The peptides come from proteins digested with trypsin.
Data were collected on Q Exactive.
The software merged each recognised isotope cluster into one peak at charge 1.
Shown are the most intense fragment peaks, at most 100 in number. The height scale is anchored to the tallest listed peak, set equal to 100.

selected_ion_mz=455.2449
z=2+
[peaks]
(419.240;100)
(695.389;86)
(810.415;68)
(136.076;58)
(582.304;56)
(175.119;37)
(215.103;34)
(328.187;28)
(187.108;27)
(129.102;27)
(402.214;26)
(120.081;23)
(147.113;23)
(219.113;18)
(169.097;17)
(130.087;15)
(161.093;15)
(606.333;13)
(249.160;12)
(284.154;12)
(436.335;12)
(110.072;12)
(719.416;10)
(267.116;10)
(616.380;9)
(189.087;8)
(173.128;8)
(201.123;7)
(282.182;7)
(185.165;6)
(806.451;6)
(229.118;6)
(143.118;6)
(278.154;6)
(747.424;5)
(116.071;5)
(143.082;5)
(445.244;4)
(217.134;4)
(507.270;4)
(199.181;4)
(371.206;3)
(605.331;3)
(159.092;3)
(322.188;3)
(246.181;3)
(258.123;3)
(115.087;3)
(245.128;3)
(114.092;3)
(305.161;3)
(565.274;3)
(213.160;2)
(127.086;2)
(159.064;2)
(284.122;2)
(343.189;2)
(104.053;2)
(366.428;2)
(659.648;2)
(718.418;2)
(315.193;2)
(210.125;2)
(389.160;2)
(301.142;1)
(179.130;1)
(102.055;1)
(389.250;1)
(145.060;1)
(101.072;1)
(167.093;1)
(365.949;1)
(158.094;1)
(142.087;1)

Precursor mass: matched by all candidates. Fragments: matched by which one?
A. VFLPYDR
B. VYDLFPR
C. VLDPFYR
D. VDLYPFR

D, peptide VDLYPFR.

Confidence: 99%
Fragment annotation: 120.081 -> immonium F | 136.076 -> immonium Y | 158.094 -> y1-NH3 | 175.119 -> y1 | 187.108 -> a2 | 201.123 -> DL-CO internal | 215.103 -> b2 | 217.134 -> PF-CO internal | 229.118 -> DL internal | 245.128 -> PF internal | 305.161 -> y2-NH3 | 322.188 -> y2 | 328.187 -> b3 | 402.214 -> y3-NH3 | 419.240 -> y3 | 565.274 -> y4-NH3 | 582.304 -> y4 | 695.389 -> y5 | 810.415 -> y6